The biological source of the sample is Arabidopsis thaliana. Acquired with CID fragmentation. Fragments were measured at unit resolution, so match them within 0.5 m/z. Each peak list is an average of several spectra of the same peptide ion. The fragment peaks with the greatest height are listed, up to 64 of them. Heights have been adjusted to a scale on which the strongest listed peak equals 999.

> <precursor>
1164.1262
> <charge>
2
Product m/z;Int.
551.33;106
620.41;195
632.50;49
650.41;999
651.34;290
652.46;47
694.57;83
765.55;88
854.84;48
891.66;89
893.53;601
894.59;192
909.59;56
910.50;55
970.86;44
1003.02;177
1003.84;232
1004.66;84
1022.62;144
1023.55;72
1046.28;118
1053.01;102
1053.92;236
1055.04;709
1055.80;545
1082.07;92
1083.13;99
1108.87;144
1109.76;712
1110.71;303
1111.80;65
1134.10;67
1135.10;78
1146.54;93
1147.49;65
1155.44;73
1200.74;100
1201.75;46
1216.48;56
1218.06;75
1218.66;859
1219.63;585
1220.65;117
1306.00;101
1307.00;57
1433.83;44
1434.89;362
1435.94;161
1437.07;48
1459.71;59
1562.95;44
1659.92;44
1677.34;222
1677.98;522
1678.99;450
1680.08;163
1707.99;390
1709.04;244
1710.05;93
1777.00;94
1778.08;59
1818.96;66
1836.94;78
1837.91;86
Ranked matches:
1) (itraq8)-GEEGK(itraq8)PVEGADVYVGGR (confidence 0.99)
Share of listed intensity explained: 66%; Bonds covered: 8 of 16; Stretches of unproven order: G1-E2, G4-K5, P6-V7, G9-A10, Y13-R17
Fragment assignments: 551.33: y5 | 620.41: b3 | 632.50: y6-18 | 650.41: y6 | 651.34: y6 iso1 | 765.55: y7 | 854.84: y14(2+) | 893.53: y9 | 894.59: y9 iso1 | 1022.62: y10 | 1023.55: y10 iso1 | 1109.76: b5 | 1110.71: b5 iso1 | 1155.44: prec-18(2+) | 1200.74: y12-18 | 1218.66: y12 | 1219.63: y12 iso1 | 1306.00: b7 | 1307.00: b7 iso1 | 1434.89: b8 | 1435.94: b8 iso1 | 1562.95: b10 | 1659.92: b11-18 | 1677.98: b11 | 1678.99: b11 iso1 | 1707.99: y14 | 1709.04: y14 iso1 | 1777.00: b12 | 1778.08: b12 iso1 | 1818.96: y15-18 | 1836.94: y15 | 1837.91: y15 iso1